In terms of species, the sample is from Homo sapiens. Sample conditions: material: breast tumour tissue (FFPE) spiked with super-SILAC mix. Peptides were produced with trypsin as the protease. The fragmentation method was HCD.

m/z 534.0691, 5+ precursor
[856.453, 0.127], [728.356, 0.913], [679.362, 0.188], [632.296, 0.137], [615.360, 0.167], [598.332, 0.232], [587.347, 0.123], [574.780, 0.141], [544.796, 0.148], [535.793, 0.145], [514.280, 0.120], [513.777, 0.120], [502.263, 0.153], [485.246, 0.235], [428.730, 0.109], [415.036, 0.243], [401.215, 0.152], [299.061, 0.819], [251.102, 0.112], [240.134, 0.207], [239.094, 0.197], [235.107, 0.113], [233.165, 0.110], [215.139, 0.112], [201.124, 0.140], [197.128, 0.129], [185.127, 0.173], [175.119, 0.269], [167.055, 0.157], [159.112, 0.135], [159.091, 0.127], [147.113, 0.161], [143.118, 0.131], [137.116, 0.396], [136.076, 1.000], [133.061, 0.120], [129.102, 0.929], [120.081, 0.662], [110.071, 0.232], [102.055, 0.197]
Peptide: ARAGEIKGFTGIDSDYEKPETPER, 0.90
PTMs: none | Calculated monoisotopic mass: 2665.2984 Da | Error: +4.0 ppm | Share of listed intensity explained: 46% | Backbone bonds with an ion: 10 of 23 | Taxon: Homo sapiens | Residues the ladder does not order: A1-E5, K7-G11, I12-S14, Y16-E17, P19-E20, P22-E23
What each peak is: {"102.055": "E immonium", "120.081": "F immonium", "136.076": "Y immonium", "175.119": "y1+", "401.215": "y3+", "428.730": "y7++", "485.246": "b5+", "502.263": "y4+", "535.793": "b11-H2O++", "544.796": "b11++", "574.780": "y9++", "598.332": "b6+", "632.296": "y10++", "728.356": "y6+", "856.453": "y7+"}